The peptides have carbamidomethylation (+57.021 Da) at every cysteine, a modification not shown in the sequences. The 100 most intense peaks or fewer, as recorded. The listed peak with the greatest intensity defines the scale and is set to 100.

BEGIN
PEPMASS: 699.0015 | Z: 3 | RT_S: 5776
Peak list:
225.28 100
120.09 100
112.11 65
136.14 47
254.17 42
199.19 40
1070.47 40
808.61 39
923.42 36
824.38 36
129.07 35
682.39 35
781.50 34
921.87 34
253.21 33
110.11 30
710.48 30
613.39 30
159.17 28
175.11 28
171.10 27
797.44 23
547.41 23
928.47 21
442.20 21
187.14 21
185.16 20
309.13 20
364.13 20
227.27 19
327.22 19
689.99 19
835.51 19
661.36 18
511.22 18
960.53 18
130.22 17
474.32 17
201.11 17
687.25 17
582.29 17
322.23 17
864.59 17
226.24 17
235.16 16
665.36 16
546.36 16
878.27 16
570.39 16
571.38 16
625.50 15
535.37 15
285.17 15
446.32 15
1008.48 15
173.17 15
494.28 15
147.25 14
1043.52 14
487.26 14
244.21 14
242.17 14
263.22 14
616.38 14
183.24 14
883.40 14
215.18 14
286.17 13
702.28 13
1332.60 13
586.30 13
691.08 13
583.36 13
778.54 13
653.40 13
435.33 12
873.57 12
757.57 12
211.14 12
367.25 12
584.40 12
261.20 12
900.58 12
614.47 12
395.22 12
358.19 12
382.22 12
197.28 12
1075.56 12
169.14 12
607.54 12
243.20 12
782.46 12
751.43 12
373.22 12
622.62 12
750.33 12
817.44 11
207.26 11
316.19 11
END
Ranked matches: {"[+26.0157]-ILPEHFAADDYDFNVFR": "90%"}
Calculated monoisotopic mass: 2093.9847 Da
Error: -1.0 ppm
Protein: Uncharacterized protein (SPN3US_0065, G5DEF8)
Organism: Salmonella phage
Precursor neutral mass: 2093.983 Da
Annotated peaks: H immonium 110.11, a1 112.11, F immonium 120.09, Y immonium 136.14, y1 175.11, a2 225.28, b2-H2O 235.16, b2 253.21, y2 322.23, b6(2+) 382.22, y4 535.37, b5 616.38, y5-NH3 665.36, y5 682.39, y6 797.44, y13(2+) 808.61, y14(2+) 873.57, y15(2+) 921.87, y7 960.53, y8 1075.56, y11 1332.60

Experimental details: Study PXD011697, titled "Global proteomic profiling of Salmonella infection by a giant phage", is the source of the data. The analysed material came from Salmonella phage SPN3US. Sample conditions: material: cells; medium: M9CA medium with glucose. Enzyme used for proteolysis: trypsin. MS used: Orbitrap Fusion Lumos. Fragment m/z values are accurate only to about 0.5.